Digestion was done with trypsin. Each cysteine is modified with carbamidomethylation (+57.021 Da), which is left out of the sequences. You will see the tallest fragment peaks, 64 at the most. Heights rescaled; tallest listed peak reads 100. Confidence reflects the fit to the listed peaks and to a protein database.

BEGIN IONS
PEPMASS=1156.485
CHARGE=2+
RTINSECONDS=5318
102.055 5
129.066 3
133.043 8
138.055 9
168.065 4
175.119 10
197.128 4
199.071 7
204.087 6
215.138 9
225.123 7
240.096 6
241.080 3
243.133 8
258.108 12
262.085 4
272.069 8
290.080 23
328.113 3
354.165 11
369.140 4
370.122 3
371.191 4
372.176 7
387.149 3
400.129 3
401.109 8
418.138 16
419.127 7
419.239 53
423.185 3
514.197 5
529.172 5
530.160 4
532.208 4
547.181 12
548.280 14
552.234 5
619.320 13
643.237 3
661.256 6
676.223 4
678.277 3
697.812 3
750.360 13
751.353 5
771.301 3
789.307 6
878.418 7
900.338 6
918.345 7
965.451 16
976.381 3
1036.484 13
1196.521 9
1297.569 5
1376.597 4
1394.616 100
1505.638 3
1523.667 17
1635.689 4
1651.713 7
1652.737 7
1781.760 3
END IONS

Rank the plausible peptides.
ELECEQEPTCASQMAEPFR
Confidence: almost certain

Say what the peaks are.
102.055: a1 | 133.043: C(cam) immonium | 175.119: y1 | 215.138: a2 | 225.123: b2-H2O | 240.096: int. EQ-H2O | 243.133: b2 | 258.108: int. EQ | 262.085: int. TC | 272.069: int. EC-H2O | 290.080: int. EC | 354.165: b3-H2O | 369.140: int. EQE-H2O | 372.176: b3 | 387.149: int. EQE | 400.129: int. CEQ-H2O | 418.138: int. CEQ | 419.239: y3 | 514.197: b4-H2O | 532.208: b4 | 547.181: int. ECEQ | 548.280: y4 | 619.320: y5 | 643.237: b5-H2O | 661.256: b5 | 697.812: y12^2 | 750.360: y6 | 771.301: b6-H2O | 789.307: b6 | 878.418: y7 | 900.338: b7-H2O | 918.345: b7 | 965.451: y8 | 1036.484: y9 | 1196.521: y10 | 1297.569: y11 | 1376.597: y12-H2O | 1394.616: y12 | 1505.638: y13-H2O | 1523.667: y13 | 1651.713: y14

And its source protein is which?
Ferroportin (Slc40a1, Q9JHI9), residues 275 to 293.

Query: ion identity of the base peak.
The peak at m/z 1394.616 is y12: the last 12 residues (PTCASQMAEPFR), charge 1+.

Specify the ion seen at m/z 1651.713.
The signal at m/z 1651.713 corresponds to y14, namely the last 14 residues (QEPTCASQMAEPFR), charge 1+.